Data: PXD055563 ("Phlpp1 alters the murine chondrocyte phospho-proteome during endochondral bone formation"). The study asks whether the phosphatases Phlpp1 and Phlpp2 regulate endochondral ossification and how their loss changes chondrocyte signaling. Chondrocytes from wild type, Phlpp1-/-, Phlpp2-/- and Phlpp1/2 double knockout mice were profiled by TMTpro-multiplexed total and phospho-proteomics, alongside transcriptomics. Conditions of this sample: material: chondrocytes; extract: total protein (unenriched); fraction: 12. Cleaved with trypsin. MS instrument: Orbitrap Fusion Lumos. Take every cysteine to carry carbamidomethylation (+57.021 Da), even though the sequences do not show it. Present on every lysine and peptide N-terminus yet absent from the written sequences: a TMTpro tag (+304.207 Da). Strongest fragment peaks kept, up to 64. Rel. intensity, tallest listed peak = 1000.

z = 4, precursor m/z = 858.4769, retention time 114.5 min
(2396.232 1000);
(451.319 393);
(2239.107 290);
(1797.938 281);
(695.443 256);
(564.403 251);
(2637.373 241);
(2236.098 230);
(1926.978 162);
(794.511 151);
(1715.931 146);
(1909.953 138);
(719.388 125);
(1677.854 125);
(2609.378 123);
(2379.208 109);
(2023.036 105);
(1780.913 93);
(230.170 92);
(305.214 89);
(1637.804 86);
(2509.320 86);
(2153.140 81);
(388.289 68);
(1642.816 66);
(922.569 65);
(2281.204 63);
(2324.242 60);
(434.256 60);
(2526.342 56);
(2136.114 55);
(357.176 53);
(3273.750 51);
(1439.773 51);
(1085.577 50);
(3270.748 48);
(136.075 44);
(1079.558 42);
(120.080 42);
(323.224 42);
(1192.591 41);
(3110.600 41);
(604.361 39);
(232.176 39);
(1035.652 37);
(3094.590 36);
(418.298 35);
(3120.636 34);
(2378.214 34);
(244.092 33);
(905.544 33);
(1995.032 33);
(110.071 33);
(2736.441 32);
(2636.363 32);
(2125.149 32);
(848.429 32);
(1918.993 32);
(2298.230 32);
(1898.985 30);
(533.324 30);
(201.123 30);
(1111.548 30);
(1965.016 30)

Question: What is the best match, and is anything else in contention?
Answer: EVADEVTRPRPAGDELLQDIQVMLK
Confidence in the match: near certain, 99%

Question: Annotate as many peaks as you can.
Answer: 2396.232 b_19; 451.319 y_1; 1797.938 b_14; 695.443 y_3; 564.403 y_2; 2637.373 b_21; 1926.978 b_15; 794.511 y_4; 1909.953 b_15-NH3; 719.388 b_4; 2609.378 a_21; 2379.208 b_19-NH3; 2023.036 b_16-NH3; 1780.913 b_14-NH3; 305.214 tag ion; 2509.320 b_20; 2153.140 b_17; 922.569 y_5; 2281.204 b_18; 434.256 b_1; 2136.114 b_17-NH3; 357.176 LQD internal; 604.361 b_3; 1035.652 y_6; 2378.214 b_19-H2O; 244.092 QD internal; 905.544 y_5-NH3; 2736.441 b_22; 2125.149 a_17; 848.429 b_5; 1898.985 a_15; 533.324 b_2; 201.123 VT internal

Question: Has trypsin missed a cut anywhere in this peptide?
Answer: None.

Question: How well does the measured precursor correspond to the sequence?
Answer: The m/z calculates to 858.4769, so the error is -0.1 ppm.

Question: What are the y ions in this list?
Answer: y1, y2, y3, y4, y5 and y6.

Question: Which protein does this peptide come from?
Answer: DNA replication licensing factor MCM5 (Mcm5, P49718), residues 105 to 129.